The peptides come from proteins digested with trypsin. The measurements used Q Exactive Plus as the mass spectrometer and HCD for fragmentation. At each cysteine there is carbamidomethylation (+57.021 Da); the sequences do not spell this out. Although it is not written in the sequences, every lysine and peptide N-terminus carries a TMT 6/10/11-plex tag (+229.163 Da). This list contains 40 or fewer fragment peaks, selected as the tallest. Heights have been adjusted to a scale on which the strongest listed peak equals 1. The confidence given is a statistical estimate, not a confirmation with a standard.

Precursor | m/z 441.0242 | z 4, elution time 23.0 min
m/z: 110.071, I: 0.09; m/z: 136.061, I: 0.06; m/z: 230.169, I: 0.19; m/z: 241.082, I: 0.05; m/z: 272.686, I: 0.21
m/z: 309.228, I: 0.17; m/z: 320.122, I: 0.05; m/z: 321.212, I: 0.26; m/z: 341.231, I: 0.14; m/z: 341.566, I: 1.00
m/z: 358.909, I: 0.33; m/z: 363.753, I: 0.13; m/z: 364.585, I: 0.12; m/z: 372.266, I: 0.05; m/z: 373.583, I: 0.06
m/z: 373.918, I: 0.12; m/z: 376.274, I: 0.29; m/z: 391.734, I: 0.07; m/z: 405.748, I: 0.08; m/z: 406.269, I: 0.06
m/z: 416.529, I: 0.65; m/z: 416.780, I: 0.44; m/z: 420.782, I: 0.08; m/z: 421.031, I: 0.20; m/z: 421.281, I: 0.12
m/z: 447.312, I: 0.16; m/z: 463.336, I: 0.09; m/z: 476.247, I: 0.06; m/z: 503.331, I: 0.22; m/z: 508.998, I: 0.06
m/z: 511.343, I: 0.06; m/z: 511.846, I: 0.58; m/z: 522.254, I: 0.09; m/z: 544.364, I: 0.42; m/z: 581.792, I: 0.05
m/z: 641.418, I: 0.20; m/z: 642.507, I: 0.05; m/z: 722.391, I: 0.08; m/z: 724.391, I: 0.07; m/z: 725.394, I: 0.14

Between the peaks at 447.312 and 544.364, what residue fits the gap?
The difference is 97.052, which corresponds to proline (P), residue mass 97.053.

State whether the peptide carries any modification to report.
Yes, report phosphorylation on S5.

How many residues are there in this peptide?
It contains 9 residues.

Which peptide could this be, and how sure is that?
KRPLS(+79.97)PPAK
Match confidence: 99%
Next best: n/a

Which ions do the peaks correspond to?
| m/z | ion |
|---|---|
| 230.17 | cleaved tag |
| 272.69 | y3 2+ |
| 321.21 | y4 2+ |
| 363.75 | b2-NH3 2+ |
| 372.27 | b2 2+ |
| 376.27 | y1 |
| 416.53 | prec-H3PO4 4+ |
| 416.78 | prec-H3PO4 4+ isotope |
| 447.31 | y2 |
| 511.85 | b5-H3PO4 2+ |
| 544.36 | y3 |
| 641.42 | y4 |